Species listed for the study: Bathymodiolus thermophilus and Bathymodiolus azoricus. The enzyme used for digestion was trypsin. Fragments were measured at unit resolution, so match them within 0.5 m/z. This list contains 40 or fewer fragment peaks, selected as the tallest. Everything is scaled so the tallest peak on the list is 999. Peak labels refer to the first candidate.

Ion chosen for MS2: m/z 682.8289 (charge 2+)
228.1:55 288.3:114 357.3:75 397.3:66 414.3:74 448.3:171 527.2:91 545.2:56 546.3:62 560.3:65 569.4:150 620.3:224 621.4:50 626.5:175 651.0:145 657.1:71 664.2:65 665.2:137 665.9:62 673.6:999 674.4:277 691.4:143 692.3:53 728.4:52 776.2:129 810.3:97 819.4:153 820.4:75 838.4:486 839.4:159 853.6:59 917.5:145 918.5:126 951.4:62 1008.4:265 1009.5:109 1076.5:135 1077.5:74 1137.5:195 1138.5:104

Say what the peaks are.
* 228.1 = b2
* 357.3 = b3
* 397.3 = b4-NH3
* 414.3 = b4
* 448.3 = y4
* 527.2 = b5
* 545.2 = y5-H2O
* 546.3 = y5-NH3
* 560.3 = y11-H2O 2+
* 569.4 = y11 2+
* 620.3 = y6
* 621.4 = y6 isotope
* 626.5 = y12 2+
* 673.6 = parent-H2O 2+
* 691.4 = y7
* 692.3 = y7 isotope
* 728.4 = b7-NH3
* 838.4 = y8
* 839.4 = y8 isotope
* 917.5 = b9
* 951.4 = y9
* 1008.4 = y10
* 1009.5 = y10 isotope
* 1137.5 = y11
* 1138.5 = y11 isotope

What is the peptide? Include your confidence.
INEGIM(ox)AGDGPFK (near certain, 99%)

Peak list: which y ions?
y4, y6, y7, y8, y9, y10, y11 and y12.

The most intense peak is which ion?
The signal at m/z 673.6 is annotated parent-H2O 2+: the whole peptide after loss of water.